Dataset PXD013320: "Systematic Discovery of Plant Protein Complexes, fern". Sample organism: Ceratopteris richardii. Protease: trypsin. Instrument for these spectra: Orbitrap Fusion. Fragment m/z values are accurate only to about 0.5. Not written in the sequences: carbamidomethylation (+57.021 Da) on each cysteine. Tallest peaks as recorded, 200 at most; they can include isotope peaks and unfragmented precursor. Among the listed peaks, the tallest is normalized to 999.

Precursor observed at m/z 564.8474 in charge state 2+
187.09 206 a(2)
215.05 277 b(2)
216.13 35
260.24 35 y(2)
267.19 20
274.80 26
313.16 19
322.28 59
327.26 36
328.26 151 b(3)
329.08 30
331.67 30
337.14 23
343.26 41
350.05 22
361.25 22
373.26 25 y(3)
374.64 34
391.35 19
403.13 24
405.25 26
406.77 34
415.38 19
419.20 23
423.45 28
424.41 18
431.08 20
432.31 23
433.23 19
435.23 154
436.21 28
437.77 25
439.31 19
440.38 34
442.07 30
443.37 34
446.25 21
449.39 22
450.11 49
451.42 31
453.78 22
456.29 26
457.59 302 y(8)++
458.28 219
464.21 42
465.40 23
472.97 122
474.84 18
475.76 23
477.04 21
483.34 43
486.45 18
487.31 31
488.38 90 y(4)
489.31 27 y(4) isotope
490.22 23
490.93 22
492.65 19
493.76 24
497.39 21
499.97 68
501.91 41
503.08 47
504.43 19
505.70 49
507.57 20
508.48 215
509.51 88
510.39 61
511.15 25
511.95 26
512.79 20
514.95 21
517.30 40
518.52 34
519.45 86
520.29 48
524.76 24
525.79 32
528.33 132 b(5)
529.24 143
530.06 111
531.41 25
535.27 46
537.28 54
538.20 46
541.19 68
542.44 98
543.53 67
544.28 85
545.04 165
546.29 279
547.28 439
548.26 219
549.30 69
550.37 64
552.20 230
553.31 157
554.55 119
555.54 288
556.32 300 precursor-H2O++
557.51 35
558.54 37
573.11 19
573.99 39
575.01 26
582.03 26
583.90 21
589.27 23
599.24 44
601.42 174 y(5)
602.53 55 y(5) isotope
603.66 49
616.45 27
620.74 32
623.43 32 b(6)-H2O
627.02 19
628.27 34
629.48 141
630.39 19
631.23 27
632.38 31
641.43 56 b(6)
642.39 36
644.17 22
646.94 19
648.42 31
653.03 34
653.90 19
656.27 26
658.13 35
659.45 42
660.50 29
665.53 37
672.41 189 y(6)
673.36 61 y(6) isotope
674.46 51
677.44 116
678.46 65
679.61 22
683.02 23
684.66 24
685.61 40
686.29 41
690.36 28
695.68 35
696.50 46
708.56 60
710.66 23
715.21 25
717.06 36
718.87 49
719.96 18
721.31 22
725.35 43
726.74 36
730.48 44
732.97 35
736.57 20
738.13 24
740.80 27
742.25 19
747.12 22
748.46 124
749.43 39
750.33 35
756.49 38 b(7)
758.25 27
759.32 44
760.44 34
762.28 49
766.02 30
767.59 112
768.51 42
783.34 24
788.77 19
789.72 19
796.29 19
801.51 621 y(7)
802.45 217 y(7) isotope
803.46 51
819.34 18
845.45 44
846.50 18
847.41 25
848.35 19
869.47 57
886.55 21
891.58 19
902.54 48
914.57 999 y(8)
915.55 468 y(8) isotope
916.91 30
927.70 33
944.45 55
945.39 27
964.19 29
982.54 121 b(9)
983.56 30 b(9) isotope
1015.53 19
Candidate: TLIEAIDLLK
Reliability: 0.99
Other candidates: none
Modified residues: none; Molecular formula: C52H93N11O16; Calculated monoisotopic mass: 1127.6802 Da; Mass error: +0.1 ppm; Explained intensity: 35%; Stretches of unproven order: T1-L2